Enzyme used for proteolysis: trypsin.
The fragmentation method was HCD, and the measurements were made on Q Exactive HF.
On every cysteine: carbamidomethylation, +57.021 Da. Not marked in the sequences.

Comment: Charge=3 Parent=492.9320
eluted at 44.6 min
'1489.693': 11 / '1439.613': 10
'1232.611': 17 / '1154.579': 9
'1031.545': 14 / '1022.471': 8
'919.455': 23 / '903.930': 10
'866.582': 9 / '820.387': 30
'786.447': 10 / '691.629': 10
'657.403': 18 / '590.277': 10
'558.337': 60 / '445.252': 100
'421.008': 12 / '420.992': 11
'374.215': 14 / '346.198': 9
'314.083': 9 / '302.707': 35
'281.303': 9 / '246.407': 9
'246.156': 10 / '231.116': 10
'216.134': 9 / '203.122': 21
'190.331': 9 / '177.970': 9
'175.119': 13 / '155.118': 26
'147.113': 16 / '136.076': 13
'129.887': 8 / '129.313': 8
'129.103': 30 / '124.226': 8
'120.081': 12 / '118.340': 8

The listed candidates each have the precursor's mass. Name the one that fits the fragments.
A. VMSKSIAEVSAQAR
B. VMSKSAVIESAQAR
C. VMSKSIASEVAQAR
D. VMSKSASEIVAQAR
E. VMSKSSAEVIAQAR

E, i.e. VMSKSSAEVIAQAR.

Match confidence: confident, 99%
Labelled peaks:
175.119 y1
246.156 y2
374.215 y3
445.252 y4
558.337 y5
657.403 y6
786.447 y7
1031.545 y10
231.116 b2
820.387 b8
919.455 b9
203.122 a2
216.134 int SK